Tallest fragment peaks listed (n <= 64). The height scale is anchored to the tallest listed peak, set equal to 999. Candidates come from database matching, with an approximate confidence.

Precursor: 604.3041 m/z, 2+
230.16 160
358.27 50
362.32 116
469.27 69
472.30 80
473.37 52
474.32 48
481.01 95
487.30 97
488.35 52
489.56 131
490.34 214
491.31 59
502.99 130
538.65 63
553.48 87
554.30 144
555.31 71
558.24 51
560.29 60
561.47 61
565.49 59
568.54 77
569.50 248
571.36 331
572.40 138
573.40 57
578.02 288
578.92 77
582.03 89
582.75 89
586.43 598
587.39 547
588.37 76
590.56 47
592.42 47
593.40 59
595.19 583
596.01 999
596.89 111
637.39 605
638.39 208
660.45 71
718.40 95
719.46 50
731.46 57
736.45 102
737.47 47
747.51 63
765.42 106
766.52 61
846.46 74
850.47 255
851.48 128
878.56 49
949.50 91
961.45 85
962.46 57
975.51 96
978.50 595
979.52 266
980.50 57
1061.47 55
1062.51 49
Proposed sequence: TQQNVFQNTK 99%
Chemical formula: C51H82N16O18
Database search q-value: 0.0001
From protein: Poly [ADP-ribose] polymerase (A0A8W8I2B4)
Position in protein: 118-127
Organism: Magallana gigas
Residues the ladder does not order: T1-Q2, N8-T9
Annotated peaks: 362.32 -> y(3), 490.34 -> y(4), 637.39 -> y(5), 736.45 -> y(6), 850.47 -> y(7), 978.50 -> y(8), 230.16 -> b(2), 358.27 -> b(3), 472.30 -> b(4), 571.36 -> b(5), 718.40 -> b(6), 846.46 -> b(7), 1061.47 -> b(9), 961.45 -> y(8)-NH3, 554.30 -> b(5)-NH3, 595.19 -> precursor-H2O²⁺, 491.31 -> y(4) iso1, 555.31 -> b(5)-NH3 iso1, 572.40 -> b(5) iso1, 638.39 -> y(5) iso1, 737.47 -> y(6) iso1, 851.48 -> y(7) iso1, 962.46 -> y(8)-NH3 iso1, 979.52 -> y(8) iso1

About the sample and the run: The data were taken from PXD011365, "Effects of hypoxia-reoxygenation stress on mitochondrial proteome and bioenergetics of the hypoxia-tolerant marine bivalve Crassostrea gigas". The sample derives from Magallana gigas. Sample conditions: material: gill mitochondria; extract: phosphoprotein-enriched mitochondrial proteins. Digestion of the proteins employed trypsin. MS2 resolution: low (0.5 m/z tolerance).